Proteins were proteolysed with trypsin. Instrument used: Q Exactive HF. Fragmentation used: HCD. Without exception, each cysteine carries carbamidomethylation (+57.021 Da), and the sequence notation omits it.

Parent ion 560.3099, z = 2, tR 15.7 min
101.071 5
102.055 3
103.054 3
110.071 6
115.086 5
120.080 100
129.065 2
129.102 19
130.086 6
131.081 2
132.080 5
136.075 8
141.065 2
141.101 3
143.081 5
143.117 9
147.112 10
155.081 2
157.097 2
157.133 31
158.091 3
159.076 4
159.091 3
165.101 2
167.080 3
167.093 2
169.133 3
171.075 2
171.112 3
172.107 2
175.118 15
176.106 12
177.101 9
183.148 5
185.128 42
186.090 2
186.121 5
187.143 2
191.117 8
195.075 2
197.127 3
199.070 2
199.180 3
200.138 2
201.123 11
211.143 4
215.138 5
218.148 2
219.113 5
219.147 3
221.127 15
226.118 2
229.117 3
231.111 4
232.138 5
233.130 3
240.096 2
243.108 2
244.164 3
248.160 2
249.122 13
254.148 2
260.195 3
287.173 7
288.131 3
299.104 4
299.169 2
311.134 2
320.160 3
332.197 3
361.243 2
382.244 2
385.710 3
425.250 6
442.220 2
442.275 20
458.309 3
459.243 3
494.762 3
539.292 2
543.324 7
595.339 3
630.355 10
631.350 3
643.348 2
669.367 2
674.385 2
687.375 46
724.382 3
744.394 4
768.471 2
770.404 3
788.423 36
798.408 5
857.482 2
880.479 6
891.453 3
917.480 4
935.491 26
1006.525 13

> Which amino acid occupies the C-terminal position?
Arginine, i.e. R.

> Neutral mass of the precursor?
The neutral mass is 1118.605 Da, from (m/z − 1.00728) × 2.

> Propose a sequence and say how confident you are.
IAFTGSTPIGR
Chance of being right: 99%

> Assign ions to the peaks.
120.080  immonium F
131.081  internal TG-CO
141.065  internal TG-H2O
143.117  internal IG-CO
157.133  a2
158.091  y1-NH3
159.076  internal TG
171.112  internal IG
175.118  y1
183.148  internal PI-CO
185.128  b2
191.117  internal AF-CO
211.143  internal PI
219.113  internal AF
221.127  internal FT-CO
231.111  internal FT-H2O
232.138  y2
249.122  internal FT
320.160  internal AFT
332.197  b3
385.710  y8-H2O(2+)
425.250  y4-NH3
442.275  y4
459.243  y9-H2O(2+)
494.762  y10-H2O(2+)
543.324  y5
630.355  y6
669.367  y7-H2O
687.375  y7
788.423  y8
917.480  y9-H2O
935.491  y9
1006.525  y10

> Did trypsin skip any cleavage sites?
Zero.

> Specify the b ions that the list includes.
b2 and b3.